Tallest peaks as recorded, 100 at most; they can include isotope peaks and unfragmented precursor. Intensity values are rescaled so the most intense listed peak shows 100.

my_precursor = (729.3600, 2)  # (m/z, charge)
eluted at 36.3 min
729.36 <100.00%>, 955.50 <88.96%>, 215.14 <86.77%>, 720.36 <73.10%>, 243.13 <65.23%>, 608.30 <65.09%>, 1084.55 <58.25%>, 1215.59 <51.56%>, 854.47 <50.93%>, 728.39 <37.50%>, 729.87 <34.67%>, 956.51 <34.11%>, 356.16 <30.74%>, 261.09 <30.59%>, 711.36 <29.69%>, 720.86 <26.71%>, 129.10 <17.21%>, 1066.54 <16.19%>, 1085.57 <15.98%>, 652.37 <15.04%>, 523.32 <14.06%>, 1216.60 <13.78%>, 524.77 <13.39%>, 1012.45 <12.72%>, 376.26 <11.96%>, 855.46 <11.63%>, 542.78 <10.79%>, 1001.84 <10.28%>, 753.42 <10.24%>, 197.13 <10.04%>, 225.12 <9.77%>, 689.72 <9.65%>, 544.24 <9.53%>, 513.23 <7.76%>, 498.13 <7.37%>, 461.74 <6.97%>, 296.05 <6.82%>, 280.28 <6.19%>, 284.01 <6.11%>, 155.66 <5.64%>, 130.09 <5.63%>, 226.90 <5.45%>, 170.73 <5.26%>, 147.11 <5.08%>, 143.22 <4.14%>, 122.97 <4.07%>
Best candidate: Q[Deamidated]LMETTTEFTKK (confidence 0.90)
Elemental formula: C63H104N14O23S | Theoretical neutral mass: 1456.7119 Da | Neutral mass: 1456.705 Da | Stretches of unproven order: Q1-L2, T10-K11
Peaks accounted for: 147.11 y_1, 376.26 y_3, 523.32 y_4, 652.37 y_5, 753.42 y_6, 854.47 y_7, 955.50 y_8, 1084.55 y_9, 542.78 y_9^2, 1215.59 y_10, 608.30 y_10^2, 243.13 b_2, 129.10 y_1-H2O, 130.09 y_1-NH3, 1066.54 y_9-H2O, 225.12 b_2-H2O, 356.16 b_3-H2O, 215.14 a_2, 720.36 precursor-H2O^2, 729.36 precursor^2, 261.09 int(ME), 720.86 precursor-H2O^2 13C, 729.87 precursor^2 13C, 855.46 y_7 13C, 1216.60 y_10 13C

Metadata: Organism: Homo sapiens. The peptides result from digestion with trypsin. Fragmentation used: HCD.